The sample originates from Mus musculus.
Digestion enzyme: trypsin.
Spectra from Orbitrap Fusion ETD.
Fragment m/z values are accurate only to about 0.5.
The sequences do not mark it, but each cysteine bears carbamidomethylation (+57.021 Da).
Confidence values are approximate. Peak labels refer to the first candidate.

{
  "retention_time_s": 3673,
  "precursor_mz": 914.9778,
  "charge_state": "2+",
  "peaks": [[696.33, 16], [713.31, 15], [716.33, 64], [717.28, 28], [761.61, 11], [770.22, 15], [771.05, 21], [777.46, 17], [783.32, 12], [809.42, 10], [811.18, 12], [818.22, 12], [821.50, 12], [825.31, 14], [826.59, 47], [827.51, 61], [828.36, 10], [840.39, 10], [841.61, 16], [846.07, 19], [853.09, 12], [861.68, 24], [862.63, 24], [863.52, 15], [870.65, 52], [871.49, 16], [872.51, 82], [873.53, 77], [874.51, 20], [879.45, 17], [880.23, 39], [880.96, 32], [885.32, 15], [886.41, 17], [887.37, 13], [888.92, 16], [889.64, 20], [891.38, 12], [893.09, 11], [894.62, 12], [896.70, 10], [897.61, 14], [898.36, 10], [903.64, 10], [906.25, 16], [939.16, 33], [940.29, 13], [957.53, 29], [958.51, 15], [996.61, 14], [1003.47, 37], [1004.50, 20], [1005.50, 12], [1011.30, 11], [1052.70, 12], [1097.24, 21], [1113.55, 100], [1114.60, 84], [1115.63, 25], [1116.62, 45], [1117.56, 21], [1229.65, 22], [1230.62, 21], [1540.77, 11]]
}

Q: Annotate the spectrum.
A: y7 (716.33); y8 +R (872.51); y9 +M (1003.47); y10 +L (1116.62); y11 +L (1229.65); y16++ (879.45); b7 (713.31); b8 +L (826.59); b9 +M (957.53); b10 +R (1113.55); b7-NH3 (696.33); b8-NH3 (809.42); b16++ or y16-H2O++ (870.65); precursor-H2O++ (906.25); y7 13C (717.28); b9 13C (958.51); y9 13C (1004.50); b10 13C (1114.60); y10 13C (1117.56); y11 13C (1230.62)

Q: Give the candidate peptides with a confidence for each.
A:
  AVDQSVLLMRPEAELSA (0.99)

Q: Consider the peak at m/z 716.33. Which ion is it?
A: m/z 716.33 corresponds to y7, i.e. the last 7 residues (PEAELSA), charge 1+.

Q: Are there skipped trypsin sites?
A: No, none.

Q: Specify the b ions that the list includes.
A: b7, b8, b9 and b10.